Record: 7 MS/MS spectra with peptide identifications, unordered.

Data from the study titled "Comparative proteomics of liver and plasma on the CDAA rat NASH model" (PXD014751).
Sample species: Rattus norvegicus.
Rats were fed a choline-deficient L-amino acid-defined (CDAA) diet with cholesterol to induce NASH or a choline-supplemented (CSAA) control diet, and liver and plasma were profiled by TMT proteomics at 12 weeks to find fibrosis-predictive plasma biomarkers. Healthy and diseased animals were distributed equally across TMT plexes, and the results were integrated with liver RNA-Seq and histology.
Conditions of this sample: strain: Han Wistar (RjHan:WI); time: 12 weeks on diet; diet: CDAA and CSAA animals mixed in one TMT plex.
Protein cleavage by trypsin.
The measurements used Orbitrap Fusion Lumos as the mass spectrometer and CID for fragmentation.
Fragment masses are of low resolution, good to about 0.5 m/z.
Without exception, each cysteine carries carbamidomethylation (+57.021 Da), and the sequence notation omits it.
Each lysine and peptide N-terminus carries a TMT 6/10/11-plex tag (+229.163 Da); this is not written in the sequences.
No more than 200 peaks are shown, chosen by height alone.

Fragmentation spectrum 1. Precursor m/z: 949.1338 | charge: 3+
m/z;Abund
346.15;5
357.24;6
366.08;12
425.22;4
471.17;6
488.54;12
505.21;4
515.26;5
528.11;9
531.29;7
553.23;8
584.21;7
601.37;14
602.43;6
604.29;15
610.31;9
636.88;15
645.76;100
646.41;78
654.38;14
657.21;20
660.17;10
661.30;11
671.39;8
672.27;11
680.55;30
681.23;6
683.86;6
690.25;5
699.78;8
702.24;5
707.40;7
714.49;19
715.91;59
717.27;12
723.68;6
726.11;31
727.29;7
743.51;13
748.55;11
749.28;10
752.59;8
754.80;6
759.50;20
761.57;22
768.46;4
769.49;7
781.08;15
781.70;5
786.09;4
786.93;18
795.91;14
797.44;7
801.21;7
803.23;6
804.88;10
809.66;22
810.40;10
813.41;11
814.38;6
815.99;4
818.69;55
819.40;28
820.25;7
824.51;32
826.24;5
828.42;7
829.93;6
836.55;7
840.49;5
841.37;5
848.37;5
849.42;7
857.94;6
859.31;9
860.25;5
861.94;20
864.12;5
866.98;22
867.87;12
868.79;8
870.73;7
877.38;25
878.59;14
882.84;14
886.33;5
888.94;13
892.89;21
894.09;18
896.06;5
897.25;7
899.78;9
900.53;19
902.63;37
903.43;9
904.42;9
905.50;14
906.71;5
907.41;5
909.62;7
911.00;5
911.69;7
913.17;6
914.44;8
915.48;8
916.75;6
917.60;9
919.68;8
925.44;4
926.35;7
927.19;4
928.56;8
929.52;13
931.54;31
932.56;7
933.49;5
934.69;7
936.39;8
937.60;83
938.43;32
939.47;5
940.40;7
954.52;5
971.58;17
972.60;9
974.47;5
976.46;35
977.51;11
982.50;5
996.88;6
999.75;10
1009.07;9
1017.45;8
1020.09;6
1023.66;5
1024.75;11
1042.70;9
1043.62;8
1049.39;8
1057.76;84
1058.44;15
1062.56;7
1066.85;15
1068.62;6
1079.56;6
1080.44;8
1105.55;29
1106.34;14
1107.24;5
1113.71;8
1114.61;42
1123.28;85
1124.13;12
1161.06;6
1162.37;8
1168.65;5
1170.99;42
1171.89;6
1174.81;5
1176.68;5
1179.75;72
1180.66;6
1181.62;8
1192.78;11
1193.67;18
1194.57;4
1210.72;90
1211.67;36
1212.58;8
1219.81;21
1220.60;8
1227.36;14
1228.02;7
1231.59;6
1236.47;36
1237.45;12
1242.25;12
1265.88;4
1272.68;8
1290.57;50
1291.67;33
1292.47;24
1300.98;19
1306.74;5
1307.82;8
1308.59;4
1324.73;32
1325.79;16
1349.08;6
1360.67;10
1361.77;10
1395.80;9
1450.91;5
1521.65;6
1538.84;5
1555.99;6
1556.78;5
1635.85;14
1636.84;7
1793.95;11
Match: DCVGSEVENACANPAAGTVILLENL
P(correct): 0.99
Alternatives: none
PTMs: only the fixed ones
Protein match: Phosphoglycerate kinase 1 (Pgk1, P16617)
Location: 98-122
Observed mass: 2844.380 Da
Termini: one end was not made by the enzyme
Annotation:
601.37	y5
714.49	y6
813.41	y7
914.44	y8
971.58	y9
1042.70	y10
1113.71	y11
1210.72	y12
1324.73	y13
1395.80	y14
505.21	b2
604.29	b3
661.30	b4
877.38	b6
976.46	b7
1105.55	b8
1290.57	b10
645.76	b10^2+
1521.65	b12
761.57	b12^2+
818.69	b13^2+
866.98	b14^2+
902.63	b15^2+
1123.28	b20^2+
1179.75	b21^2+
1236.47	b22^2+
954.52	y9-NH3
1193.67	y12-NH3
1057.76	b19-H2O^2+
602.43	y5 isotope
814.38	y7 isotope
972.60	y9 isotope
977.51	b7 isotope
1194.57	y12-NH3 isotope
1211.67	y12 isotope
1291.67	b10 isotope
1325.79	y13 isotope

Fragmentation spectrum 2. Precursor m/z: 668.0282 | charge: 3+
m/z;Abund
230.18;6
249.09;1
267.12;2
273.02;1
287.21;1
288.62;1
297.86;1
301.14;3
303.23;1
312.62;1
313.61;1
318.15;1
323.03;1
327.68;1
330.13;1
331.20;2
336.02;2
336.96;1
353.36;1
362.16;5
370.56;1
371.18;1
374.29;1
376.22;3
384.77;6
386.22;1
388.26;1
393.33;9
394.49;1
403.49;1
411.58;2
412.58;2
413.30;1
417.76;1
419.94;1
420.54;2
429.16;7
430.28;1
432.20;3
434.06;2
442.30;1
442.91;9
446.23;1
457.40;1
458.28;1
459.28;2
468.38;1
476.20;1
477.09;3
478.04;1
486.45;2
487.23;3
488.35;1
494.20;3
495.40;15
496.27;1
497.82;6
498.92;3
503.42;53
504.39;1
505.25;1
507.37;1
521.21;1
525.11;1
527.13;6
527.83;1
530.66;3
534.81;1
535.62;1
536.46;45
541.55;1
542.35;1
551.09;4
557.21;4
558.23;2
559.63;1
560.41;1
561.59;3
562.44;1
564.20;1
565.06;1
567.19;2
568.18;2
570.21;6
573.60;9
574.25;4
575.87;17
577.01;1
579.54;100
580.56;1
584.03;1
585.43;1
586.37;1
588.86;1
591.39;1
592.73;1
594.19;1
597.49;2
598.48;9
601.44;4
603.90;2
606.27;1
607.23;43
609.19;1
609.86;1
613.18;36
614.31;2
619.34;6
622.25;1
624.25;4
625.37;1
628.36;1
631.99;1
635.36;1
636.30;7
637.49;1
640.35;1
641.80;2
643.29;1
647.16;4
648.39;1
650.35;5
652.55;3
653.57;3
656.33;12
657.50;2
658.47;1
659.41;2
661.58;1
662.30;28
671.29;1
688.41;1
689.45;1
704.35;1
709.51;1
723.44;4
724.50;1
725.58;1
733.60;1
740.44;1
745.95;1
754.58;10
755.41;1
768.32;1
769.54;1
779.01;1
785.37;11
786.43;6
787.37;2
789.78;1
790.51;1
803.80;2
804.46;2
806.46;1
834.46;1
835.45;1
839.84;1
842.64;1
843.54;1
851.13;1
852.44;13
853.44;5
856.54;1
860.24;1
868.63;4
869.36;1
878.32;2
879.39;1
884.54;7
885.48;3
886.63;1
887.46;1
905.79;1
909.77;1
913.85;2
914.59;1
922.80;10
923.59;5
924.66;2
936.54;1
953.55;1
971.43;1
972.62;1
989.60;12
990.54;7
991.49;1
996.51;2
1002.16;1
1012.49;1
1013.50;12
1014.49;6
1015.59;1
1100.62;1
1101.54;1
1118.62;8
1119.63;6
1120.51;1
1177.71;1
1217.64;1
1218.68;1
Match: AQQNNVEHKVETF
P(correct): 0.99
Alternatives: none
PTMs: only the fixed ones
Observed mass: 2001.063 Da
Termini: one end was not made by the enzyme
Annotation:
267.12	y2
852.44	y5
989.60	y6
495.40	y6^2+
1118.62	y7
723.44	y10^2+
301.14	b1
785.37	b5
393.33	b5^2+
884.54	b6
442.91	b6^2+
1013.50	b7
575.87	b8^2+
754.58	b9^2+
503.42	b9^3+
536.46	b10^3+
868.63	b11^2+
579.54	b11^3+
613.18	b12^3+
662.30	precursor-H2O^3+
786.43	b5 isotope
853.44	y5 isotope
885.48	b6 isotope
990.54	y6 isotope
1014.49	b7 isotope
1119.63	y7 isotope

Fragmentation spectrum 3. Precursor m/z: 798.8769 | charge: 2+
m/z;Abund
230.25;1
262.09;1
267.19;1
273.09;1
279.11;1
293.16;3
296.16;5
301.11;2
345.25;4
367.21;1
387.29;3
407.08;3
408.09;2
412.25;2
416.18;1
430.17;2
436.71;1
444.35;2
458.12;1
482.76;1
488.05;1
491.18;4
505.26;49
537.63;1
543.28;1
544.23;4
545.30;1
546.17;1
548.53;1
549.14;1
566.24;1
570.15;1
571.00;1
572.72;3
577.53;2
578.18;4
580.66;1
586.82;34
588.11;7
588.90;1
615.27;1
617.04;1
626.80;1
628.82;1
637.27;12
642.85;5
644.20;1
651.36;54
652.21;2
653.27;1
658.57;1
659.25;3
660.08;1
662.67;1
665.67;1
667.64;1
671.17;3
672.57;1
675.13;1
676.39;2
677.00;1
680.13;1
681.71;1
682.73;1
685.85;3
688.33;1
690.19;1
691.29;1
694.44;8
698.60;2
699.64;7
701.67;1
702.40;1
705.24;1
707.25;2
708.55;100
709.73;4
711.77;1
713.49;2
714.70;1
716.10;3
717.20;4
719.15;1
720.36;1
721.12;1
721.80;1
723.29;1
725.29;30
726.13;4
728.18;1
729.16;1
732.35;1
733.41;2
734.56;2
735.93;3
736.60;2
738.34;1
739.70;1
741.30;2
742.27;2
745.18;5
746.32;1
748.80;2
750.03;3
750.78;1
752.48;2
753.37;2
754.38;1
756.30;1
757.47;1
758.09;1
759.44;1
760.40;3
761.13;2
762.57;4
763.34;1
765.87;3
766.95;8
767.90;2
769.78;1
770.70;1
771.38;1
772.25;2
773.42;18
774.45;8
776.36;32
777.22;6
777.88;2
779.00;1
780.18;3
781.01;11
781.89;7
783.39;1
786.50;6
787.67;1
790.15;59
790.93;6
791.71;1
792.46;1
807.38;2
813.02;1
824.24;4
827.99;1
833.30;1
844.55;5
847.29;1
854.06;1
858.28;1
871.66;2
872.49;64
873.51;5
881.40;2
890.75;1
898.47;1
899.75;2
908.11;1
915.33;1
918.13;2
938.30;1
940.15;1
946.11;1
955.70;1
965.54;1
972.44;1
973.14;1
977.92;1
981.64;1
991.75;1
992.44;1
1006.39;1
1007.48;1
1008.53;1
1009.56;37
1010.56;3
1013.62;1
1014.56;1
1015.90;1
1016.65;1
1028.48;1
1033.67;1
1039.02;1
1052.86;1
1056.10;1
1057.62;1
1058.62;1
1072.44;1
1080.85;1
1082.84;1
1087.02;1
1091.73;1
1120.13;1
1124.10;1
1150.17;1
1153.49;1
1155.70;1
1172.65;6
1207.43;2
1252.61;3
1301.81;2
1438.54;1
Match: DVTNNVHYENY
P(correct): 0.99
Alternatives: none
PTMs: only the fixed ones
Observed mass: 1595.739 Da
Termini: one end was not made by the enzyme
Annotation:
296.16	y2
588.11	y4
725.29	y5
1252.61	y10
345.25	b1
444.35	b2
659.25	b4
773.42	b5
872.49	b6
1009.56	b7
505.26	b7^2+
1172.65	b8
586.82	b8^2+
651.36	b9^2+
708.55	b10^2+
707.25	y5-H2O
844.55	a6
790.15	precursor-H2O^2+
660.08	b4 isotope
726.13	y5 isotope
774.45	b5 isotope
873.51	b6 isotope
1010.56	b7 isotope

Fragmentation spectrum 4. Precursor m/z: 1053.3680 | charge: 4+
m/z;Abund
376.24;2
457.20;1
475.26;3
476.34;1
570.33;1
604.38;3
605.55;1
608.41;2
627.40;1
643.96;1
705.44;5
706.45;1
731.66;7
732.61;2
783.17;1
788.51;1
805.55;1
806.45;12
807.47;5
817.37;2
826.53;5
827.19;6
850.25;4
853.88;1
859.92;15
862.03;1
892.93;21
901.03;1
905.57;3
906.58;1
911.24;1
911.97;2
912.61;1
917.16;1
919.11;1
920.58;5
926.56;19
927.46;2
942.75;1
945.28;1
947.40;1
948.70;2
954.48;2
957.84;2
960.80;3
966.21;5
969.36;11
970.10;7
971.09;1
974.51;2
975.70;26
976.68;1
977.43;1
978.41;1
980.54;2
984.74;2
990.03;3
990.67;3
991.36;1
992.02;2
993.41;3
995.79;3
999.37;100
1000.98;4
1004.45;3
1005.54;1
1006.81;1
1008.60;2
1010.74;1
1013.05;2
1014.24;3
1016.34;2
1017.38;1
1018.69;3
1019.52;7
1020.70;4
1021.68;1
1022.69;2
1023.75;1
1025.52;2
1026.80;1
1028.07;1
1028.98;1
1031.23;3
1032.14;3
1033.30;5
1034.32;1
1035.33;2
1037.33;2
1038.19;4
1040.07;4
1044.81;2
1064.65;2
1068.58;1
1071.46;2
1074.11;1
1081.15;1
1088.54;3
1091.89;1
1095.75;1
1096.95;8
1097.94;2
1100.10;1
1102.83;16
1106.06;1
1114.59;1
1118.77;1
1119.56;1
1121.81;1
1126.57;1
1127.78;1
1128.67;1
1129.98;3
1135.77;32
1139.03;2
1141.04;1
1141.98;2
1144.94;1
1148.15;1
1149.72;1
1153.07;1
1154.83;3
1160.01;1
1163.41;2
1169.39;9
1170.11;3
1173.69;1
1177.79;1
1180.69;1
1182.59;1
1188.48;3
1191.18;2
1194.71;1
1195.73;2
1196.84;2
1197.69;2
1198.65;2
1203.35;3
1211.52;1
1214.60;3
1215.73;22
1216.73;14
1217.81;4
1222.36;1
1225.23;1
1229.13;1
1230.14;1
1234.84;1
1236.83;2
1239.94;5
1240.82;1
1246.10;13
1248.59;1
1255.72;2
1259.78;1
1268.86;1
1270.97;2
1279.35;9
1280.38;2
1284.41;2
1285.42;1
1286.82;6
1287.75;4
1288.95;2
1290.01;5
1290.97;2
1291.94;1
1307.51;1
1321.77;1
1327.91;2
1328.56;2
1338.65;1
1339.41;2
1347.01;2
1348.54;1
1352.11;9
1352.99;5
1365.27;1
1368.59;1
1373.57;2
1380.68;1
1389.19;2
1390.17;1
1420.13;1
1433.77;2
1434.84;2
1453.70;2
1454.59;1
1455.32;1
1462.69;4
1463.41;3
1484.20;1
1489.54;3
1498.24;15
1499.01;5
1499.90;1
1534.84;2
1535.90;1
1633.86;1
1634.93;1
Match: IGGIGTVPVGRVETGVLKPGMVVTFAPVNVTTEVK as its M+1 isotope
P(correct): 0.85
Alternatives: none
PTMs: only the fixed ones
Observed mass: 4209.443 Da (M+1 peak)
Annotation:
376.24	y1
475.26	y2
604.38	y3
705.44	y4
806.45	y5
905.57	y6
1019.52	y7
1215.73	y9
1286.82	y10
1236.83	b11
1096.95	b18^2+
859.92	b22^3+
892.93	b23^3+
926.56	b24^3+
1498.24	b26^2+
999.37	b26^3+
1135.77	b30^3+
1169.39	b31^3+
1197.69	y9-H2O
1198.65	y9-NH3
476.34	y2 isotope
605.55	y3 isotope
706.45	y4 isotope
807.47	y5 isotope
906.58	y6 isotope
1020.70	y7 isotope
1216.73	y9 isotope
1287.75	y10 isotope

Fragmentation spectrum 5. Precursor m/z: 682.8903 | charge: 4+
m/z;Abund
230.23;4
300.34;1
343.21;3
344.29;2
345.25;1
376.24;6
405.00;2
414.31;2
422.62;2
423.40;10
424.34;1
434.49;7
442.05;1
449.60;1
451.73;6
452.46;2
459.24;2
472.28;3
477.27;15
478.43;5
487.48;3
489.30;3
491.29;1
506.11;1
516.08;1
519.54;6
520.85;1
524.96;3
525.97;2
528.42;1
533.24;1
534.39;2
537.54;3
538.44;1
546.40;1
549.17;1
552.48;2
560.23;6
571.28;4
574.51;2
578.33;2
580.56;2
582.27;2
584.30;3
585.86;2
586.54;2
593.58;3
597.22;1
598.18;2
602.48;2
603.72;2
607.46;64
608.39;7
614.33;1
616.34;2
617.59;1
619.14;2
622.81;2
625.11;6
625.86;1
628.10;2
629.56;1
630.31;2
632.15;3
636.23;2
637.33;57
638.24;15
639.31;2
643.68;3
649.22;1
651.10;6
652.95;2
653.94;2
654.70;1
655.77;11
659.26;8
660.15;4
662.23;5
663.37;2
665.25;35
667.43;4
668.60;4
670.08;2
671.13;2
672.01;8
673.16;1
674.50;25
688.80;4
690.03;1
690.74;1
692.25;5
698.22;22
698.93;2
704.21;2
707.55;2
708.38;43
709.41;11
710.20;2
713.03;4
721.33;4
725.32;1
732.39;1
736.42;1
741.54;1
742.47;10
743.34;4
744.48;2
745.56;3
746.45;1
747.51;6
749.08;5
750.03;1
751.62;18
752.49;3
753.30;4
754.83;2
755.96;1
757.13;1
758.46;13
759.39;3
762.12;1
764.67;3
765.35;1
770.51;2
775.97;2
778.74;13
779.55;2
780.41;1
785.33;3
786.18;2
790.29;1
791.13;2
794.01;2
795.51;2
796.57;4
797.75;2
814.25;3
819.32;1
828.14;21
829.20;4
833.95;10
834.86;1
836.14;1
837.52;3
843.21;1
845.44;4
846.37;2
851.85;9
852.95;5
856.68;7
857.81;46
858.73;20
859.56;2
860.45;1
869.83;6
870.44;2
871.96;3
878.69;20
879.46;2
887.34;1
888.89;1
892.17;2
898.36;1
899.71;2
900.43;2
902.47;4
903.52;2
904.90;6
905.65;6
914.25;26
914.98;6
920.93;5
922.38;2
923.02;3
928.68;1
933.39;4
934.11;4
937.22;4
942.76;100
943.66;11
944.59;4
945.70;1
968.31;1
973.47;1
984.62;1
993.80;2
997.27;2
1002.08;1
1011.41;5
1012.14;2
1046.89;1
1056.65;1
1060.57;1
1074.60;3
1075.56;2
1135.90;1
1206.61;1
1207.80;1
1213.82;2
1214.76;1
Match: LEGTLLKPNMVTAGHACTK
P(correct): 0.99
Alternatives: none
PTMs: only the fixed ones
Protein match: Fructose-bisphosphate aldolase (Aldob, F7FHU2)
Location: 255-273
Observed mass: 2727.532 Da
Termini: one end was not made by the enzyme
Annotation:
376.24	y1
477.27	y2
637.33	y3
708.38	y4
845.44	y5
423.40	y5^2+
902.47	y6
1074.60	y8
758.46	y12^2+
343.21	b1
472.28	b2
630.31	b4
1213.82	b7
607.46	b7^2+
655.77	b8^2+
778.74	b10^2+
828.14	b11^2+
878.69	b12^2+
914.25	b13^2+
942.76	b14^2+
674.50	b15^3+
698.22	b16^3+
751.62	b17^3+
478.43	y2 isotope
638.24	y3 isotope
709.41	y4 isotope
846.37	y5 isotope
903.52	y6 isotope
1075.56	y8 isotope
1214.76	b7 isotope

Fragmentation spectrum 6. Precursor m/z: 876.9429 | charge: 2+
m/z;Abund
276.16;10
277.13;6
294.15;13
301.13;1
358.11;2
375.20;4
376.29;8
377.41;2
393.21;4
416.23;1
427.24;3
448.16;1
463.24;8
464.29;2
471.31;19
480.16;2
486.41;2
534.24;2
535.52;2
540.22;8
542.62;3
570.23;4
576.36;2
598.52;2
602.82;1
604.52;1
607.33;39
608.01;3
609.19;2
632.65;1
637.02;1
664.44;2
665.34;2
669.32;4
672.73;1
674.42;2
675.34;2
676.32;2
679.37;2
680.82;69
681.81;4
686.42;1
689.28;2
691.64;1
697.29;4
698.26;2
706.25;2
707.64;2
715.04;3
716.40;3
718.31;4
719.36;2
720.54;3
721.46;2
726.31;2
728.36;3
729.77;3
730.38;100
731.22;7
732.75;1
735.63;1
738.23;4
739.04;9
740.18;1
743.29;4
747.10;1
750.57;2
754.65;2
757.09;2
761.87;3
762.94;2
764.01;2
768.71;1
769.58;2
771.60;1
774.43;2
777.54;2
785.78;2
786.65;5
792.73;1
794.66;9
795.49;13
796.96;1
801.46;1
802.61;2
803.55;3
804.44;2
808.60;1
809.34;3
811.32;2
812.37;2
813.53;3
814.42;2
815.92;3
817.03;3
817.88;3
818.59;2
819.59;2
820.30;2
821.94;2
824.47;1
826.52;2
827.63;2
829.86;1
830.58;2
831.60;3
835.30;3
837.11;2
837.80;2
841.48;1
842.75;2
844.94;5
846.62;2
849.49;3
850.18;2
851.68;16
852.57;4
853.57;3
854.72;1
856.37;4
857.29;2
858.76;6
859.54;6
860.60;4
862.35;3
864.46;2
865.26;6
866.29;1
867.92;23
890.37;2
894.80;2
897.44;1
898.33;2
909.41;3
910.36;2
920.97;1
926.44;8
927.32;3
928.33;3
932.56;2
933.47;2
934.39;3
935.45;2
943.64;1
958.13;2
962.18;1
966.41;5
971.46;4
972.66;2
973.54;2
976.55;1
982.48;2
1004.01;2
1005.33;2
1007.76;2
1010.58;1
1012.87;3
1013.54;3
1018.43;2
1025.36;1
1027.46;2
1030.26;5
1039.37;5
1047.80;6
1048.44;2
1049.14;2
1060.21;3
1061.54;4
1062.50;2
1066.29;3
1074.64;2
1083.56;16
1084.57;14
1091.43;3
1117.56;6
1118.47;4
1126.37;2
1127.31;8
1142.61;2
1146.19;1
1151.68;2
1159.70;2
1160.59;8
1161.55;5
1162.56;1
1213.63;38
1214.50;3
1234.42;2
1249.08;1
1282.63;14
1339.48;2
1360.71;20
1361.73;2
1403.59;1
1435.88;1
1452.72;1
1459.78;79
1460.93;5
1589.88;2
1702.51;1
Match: AGLPCQDLEFVQF
P(correct): 0.99
Alternatives: none
PTMs: only the fixed ones
Protein match: Succinate dehydrogenase [ubiquinone] flavoprotein subunit, mitochondrial (Sdha, Q920L2)
Location: 275-287
Observed mass: 1751.871 Da
Termini: one end was not made by the enzyme
Annotation:
294.15	y2
393.21	y3
540.22	y4
669.32	y5
1282.63	y10
471.31	b3
728.36	b5
856.37	b6
971.46	b7
1213.63	b9
1360.71	b10
1459.78	b11
276.16	y2-H2O
375.20	y3-H2O
376.29	y3-NH3
867.92	precursor-H2O^2+
377.41	y3-NH3 isotope
857.29	b6 isotope
972.66	b7 isotope
1214.50	b9 isotope
1361.73	b10 isotope
1460.93	b11 isotope

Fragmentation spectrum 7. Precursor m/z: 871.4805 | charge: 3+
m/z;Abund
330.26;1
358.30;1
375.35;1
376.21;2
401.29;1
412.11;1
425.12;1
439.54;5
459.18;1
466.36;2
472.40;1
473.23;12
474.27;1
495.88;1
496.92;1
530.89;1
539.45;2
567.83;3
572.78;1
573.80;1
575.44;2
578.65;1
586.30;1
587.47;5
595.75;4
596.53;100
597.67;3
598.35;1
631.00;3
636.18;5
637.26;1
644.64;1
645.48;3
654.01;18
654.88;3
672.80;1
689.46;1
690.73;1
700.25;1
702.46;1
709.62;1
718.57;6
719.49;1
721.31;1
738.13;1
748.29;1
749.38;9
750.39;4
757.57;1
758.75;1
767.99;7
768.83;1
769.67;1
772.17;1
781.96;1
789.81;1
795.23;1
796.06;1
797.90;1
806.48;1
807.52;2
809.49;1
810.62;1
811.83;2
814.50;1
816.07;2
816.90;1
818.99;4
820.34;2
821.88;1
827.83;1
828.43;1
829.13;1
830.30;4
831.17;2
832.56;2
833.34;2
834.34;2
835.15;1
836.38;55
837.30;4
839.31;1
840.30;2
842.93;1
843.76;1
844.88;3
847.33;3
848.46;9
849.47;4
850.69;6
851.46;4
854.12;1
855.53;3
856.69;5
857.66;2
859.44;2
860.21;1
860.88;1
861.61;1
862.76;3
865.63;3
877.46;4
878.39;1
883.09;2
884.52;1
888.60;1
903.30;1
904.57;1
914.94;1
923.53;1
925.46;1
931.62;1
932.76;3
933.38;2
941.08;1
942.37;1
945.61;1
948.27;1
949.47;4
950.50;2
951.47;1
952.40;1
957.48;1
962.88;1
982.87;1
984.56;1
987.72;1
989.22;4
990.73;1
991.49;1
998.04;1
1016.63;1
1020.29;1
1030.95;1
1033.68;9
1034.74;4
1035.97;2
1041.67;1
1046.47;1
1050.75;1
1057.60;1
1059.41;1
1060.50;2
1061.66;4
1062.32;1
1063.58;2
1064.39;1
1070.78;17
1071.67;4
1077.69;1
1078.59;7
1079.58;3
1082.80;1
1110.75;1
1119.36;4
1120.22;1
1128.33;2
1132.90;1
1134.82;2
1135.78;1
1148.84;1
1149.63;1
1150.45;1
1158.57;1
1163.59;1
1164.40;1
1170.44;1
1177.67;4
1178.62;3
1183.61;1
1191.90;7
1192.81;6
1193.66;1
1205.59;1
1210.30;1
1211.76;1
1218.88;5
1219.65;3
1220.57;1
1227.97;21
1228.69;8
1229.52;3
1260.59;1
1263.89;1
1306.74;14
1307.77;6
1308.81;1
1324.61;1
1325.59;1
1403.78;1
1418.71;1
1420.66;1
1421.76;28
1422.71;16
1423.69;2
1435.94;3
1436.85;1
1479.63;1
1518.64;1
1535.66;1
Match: GADYLVTEVEN[+0.9840]GGSLGSKK
P(correct): 0.99
Alternatives: none
PTMs: deamidation on N11
Observed mass: 2611.420 Da
Annotation:
539.45	y6^2+
567.83	y7^2+
596.53	y8^2+
1435.94	y10
718.57	y10^2+
767.99	y11^2+
832.56	y12^2+
883.09	y13^2+
932.76	y14^2+
989.22	y15^2+
1070.78	y16^2+
1128.33	y17^2+
473.23	b3
749.38	b5
848.46	b6
949.47	b7
1078.59	b8
1177.67	b9
1421.76	b11
1060.50	b8-H2O
654.01	y9^2+ or b10^2+
1306.74	y9 or b10
474.27	b3 isotope
750.39	b5 isotope
849.47	b6 isotope
950.50	b7 isotope
1079.58	b8 isotope
1178.62	b9 isotope
1422.71	b11 isotope
1436.85	y10 isotope